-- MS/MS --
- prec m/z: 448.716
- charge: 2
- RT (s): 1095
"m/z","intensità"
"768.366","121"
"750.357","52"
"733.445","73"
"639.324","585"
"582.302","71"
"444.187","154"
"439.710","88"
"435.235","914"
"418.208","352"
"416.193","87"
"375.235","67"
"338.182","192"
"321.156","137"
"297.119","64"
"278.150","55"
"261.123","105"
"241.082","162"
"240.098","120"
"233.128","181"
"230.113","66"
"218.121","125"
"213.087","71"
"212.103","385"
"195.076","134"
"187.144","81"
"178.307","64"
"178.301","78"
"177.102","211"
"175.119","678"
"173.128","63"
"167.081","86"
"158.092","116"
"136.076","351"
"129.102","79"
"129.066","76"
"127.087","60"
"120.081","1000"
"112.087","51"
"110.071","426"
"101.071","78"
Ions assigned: 120.081: Imm-F; 435.235: y3+; 175.119: y1+; 639.324: y5+; 418.208: y3-NH3+; 136.076: Imm-Y; 338.182: y2+; 233.128: int. PY-CO; 241.082: b2-NH3+; 444.187: b4-H2O+; 321.156: y2-NH3+; 768.366: y6+; 240.098: b2-H2O+; 158.092: y1-NH3+; 261.123: int. PY; 439.710: p-H2O++; 101.071: a1+; 582.302: y4+; 230.113: a2+; 297.119: b3-H2O+; 750.357: y6-H2O+; 112.087: Imm-R-NH3
ID: QEGFPYR
Certainty: very high, 99%
Not ruled out: none
Mods: none
Chemical formula: C41H57N11O12
Calculated monoisotopic mass: 895.4188 Da
Backbone bonds with an ion: 6 of 6
Observed mass: 895.417 Da

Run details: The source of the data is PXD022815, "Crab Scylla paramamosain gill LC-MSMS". The sample was sourced from Scylla paramamosain. Proteolysis was carried out with trypsin. Acquired on Orbitrap Fusion Lumos with HCD.